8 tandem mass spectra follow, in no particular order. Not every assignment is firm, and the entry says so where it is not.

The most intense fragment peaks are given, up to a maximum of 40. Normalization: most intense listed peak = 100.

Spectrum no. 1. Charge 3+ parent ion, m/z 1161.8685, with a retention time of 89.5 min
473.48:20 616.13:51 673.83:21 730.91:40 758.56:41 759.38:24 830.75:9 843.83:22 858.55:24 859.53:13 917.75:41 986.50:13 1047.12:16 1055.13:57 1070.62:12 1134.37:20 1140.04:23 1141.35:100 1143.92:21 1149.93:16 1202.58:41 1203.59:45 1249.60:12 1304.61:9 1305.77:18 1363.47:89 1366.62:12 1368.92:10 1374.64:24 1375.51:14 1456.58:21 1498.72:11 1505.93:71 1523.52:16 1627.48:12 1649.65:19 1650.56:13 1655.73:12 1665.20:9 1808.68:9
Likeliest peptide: (+229.16)-EELEQQTDGDC(+57.02)DEEDDDK(+229.16)DGEVPK(+229.16) via the M+1 peak
P(correct): 98%
Fragment annotation: 473.48 y2+, 616.13 y7++, 673.83 y8++, 730.91 y9++, 758.56 y5+, 759.38 y5+ isotope, 858.55 b5+, 859.53 b5+ isotope, 917.75 y12++, 986.50 b6+, 1055.13 y14++, 1070.62 b7-NH3+, 1141.35 y16++, 1202.58 b8+, 1305.77 b18++, 1363.47 b19++, 1374.64 b10+, 1375.51 b10+ isotope, 1456.58 b21++, 1505.93 b22++, 1649.65 b12+, 1650.56 b12+ isotope

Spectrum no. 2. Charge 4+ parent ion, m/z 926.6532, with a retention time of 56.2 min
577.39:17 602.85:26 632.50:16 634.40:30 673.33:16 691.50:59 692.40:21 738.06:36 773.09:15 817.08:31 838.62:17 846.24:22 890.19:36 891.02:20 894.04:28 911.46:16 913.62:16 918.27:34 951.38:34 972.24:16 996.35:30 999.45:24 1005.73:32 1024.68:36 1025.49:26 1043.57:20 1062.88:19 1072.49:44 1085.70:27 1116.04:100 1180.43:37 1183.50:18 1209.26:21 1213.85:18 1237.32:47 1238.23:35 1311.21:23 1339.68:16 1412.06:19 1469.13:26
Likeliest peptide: (+229.16)-GGSGGSHGGGSGFGGESGGSYGGGEEASGSGGGYGGGSGK(+229.16) with a sodium ion in place of a proton (+21.982 Da) (unlocalised)
P(correct): 40%
Not ruled out: anything else (confidence 60%)
Fragment annotation: 577.39 y4+, 632.50 b6+, 634.40 y5+, 673.33 b15++ or y6-H2O+, 691.50 y6+, 692.40 y6+ isotope, 738.06 b16++, 838.62 b19++, 890.19 y19++, 911.46 y8+, 999.45 a11+, 1043.57 y22++, 1180.43 y25++, 1237.32 y27++

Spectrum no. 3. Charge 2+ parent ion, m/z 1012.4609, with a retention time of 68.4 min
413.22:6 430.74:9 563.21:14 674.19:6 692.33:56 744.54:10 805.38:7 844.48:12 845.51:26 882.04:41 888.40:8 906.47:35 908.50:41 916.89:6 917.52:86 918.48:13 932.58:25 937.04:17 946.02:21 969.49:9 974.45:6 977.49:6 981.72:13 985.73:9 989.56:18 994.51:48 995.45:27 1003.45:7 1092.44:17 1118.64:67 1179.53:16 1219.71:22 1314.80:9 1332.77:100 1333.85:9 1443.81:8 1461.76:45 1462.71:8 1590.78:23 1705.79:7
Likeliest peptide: (+229.16)-TVENATSGETLEEN(+0.98)GAGD
P(correct): 98%
Fragment annotation: 563.21 y6+, 674.19 y7-H2O+, 692.33 y7+, 744.54 b5+, 805.38 y8+, 845.51 b6+, 888.40 y9-H2O+, 906.47 y9+, 932.58 b7+, 989.56 b8+, 1003.45 precursor-H2O++, 1092.44 y11+, 1118.64 b9+, 1179.53 y12+, 1219.71 b10+, 1314.80 b11-H2O+, 1332.77 b11+, 1333.85 b11+ isotope, 1443.81 b12-H2O+, 1461.76 b12+, 1462.71 b12+ isotope, 1590.78 b13+, 1705.79 b14+

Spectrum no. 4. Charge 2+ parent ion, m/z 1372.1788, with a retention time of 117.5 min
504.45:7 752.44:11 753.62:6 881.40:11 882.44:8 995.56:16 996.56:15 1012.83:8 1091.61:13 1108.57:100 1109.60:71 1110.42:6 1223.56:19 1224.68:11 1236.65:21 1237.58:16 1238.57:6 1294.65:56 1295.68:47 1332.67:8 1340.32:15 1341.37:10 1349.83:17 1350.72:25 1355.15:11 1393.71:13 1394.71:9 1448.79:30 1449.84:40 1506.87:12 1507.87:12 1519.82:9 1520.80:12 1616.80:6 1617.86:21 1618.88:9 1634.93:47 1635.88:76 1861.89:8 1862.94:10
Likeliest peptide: (+229.16)-EYTEENIQLVADGC(+57.02)C(+57.02)NLQK(+229.16) via the M+1 peak
P(correct): 85%
Not ruled out: (+229.16)-EYTEEN(+0.98)IQLVADGC(+57.02)C(+57.02)NLQK(+229.16) (confidence 5%); (+229.16)-EYTEENIQLVADGC(+57.02)C(+57.02)N(+0.98)LQK(+229.16) (confidence 5%)
Fragment annotation under the best match: 752.44 b4+, 753.62 b4+ isotope, 881.40 b5+, 995.56 b6+, 1091.61 b7-NH3+ or y7-NH3+, 1108.57 y7+ or b7+, 1223.56 y8+, 1224.68 y8+ isotope, 1236.65 b8+, 1237.58 b8+ isotope, 1294.65 y9+, 1295.68 y9+ isotope, 1332.67 b9-NH3+, 1349.83 b9+, 1393.71 y10+, 1394.71 y10+ isotope, 1448.79 b10+, 1506.87 y11+, 1507.87 y11+ isotope, 1519.82 b11+, 1617.86 b12-NH3+ or y12-NH3+, 1634.93 y12+, 1861.89 y14+, 1862.94 y14+ isotope

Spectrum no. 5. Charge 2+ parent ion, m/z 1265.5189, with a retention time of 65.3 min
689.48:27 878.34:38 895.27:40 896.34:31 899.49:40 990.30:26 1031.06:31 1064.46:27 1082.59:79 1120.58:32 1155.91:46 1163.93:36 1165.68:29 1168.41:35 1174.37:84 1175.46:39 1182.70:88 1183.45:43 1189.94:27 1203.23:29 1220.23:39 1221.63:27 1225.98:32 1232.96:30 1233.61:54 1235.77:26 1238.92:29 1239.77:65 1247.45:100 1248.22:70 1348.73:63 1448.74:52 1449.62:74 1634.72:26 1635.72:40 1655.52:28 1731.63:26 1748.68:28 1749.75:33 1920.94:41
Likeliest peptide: (+229.16)-TQDDGEDENNTWNGNSTQQM(+15.99) via the M+1 peak
P(correct): 40%
Not ruled out: (+229.16)-TQDDGEDENNTWN(+0.98)GNSTQQM(+15.99) (confidence 30%); (+229.16)-TQDDGEDENNTWNGN(+0.98)STQQM(+15.99) (confidence 15%); anything else (confidence 15%)
Fragment annotation under the best match: 689.48 b4+, 895.27 y8+, 990.30 b7+, 1064.46 y9-NH3+, 1165.68 y10-NH3+, 1182.70 y10+, 1233.61 b9+, 1448.74 b11+, 1634.72 b12+, 1731.63 b13-NH3+, 1748.68 b13+, 1749.75 b13+ isotope

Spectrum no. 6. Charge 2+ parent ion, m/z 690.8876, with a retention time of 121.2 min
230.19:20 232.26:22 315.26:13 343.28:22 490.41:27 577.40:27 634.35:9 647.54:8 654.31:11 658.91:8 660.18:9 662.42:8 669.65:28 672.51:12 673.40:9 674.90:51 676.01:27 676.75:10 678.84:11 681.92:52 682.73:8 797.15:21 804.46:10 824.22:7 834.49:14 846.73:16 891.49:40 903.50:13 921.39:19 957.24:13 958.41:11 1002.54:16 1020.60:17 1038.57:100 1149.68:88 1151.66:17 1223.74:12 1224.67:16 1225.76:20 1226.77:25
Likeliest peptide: (+229.16)-LFSIGSSVEGR
P(correct): 99%
Fragment annotation: 232.26 y2+, 315.26 a1+, 343.28 b1+, 490.41 b2+, 577.40 b3+, 634.35 y6+, 662.42 a4+, 672.51 b4-H2O+, 681.92 precursor-H2O++, 804.46 y8+, 834.49 b6+, 891.49 y9+, 903.50 b7-H2O+, 1002.54 b8-H2O+, 1020.60 b8+, 1038.57 y10+, 1149.68 b9+

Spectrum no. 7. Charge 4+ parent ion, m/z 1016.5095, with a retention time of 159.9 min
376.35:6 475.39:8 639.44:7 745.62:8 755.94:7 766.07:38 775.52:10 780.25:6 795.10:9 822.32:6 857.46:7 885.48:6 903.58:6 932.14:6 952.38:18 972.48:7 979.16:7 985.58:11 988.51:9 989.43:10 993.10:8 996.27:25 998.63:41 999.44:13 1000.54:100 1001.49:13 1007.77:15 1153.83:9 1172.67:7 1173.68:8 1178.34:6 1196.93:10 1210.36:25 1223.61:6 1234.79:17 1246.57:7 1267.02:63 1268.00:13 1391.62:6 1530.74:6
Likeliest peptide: (+229.16)-AALEQDM(+15.99)AFWYGPHWQEIIPC(+57.02)TPATQHYVK(+229.16) via the M+1 peak
P(correct): 50%
Not ruled out: (+229.16)-AALEQDMAFW(+15.99)YGPHWQEIIPC(+57.02)TPATQHYVK(+229.16) via the M+1 peak (confidence 20%); (+229.16)-AALEQDMAFWYGPH(+15.99)WQEIIPC(+57.02)TPATQHYVK(+229.16) via the M+1 peak (confidence 10%); (+229.16)-AALEQDMAFWYGPHW(+15.99)QEIIPC(+57.02)TPATQHYVK(+229.16) via the M+1 peak (confidence 5%)
Fragment annotation under the best match: 376.35 y1+, 475.39 y2+, 766.07 y11++, 775.52 y4+, 857.46 b6+, 903.58 y5+, 932.14 b14++, 998.63 y15-H2O++, 1007.77 y15++, 1153.83 b17++, 1172.67 y8+, 1196.93 b28+++, 1210.36 b18++, 1246.57 y19++, 1267.02 b19++, 1391.62 b10-NH3+, 1530.74 y11+

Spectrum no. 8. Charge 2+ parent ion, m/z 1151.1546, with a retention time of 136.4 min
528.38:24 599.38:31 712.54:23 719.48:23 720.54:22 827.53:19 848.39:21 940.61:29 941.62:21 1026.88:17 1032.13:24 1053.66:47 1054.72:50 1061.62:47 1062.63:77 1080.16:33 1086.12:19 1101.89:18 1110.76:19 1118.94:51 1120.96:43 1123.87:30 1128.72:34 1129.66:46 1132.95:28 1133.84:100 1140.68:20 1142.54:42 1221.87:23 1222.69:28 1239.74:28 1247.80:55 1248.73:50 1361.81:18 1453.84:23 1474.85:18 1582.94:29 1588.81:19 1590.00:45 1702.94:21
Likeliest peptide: (+229.16)-ALNALNNLSVNVENQTK(+229.16) via the M+1 peak
P(correct): 90%
Not ruled out: (+229.16)-ALNALNNLSVN(+0.98)VENQTK(+229.16) (confidence 5%)
Fragment annotation under the best match: 528.38 b3+, 599.38 b4+, 712.54 b5+, 719.48 y4+, 848.39 y5+, 940.61 b7+, 941.62 b7+ isotope, 1053.66 b8+, 1061.62 y7+, 1140.68 b9+, 1142.54 precursor-NH3++, 1221.87 b10-H2O+, 1222.69 b10-NH3+, 1239.74 b10+, 1247.80 y9+, 1248.73 y9+ isotope, 1474.85 y11+, 1588.81 y12+

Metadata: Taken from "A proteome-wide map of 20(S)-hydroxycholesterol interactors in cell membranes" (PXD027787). The sample material stems from Mus musculus. Sample details: strain: NIH3T3; material: cell lysate; extract: biotinylated 20(S)-hydroxycholesterol probe pulldown; method: TMT6plex labelling, real-time search. Proteolytic enzyme: trypsin. For these spectra the fragmentation method was CID. MS2 resolution: low (0.5 m/z tolerance).